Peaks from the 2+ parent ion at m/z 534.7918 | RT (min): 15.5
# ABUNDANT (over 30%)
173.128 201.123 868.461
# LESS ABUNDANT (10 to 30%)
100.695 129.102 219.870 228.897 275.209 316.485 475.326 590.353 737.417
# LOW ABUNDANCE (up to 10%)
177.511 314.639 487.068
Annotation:
  129.10 y1-H2O
  173.13 a2
  201.12 b2
  275.21 y2
  475.33 y4
  590.35 y5
  737.42 y6
  868.46 y7
Proposed sequence: TVMFDSIKK 0.99
Mods: none; Formula: C48H81N11O14S; Precursor mass error: +0.5 ppm; Explained intensity: 81%; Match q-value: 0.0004; Organism: Eubacterium maltosivorans

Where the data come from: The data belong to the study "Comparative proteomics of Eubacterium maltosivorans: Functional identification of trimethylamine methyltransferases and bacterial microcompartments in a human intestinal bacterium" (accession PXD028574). This sample is of Eubacterium maltosivorans origin. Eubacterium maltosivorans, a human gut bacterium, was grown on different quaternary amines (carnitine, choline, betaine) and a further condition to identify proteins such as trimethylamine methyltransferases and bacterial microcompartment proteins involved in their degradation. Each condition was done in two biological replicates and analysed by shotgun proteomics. The proteins had been digested by trypsin. The instrument was Orbitrap Exploris 480, and the fragmentation method was HCD.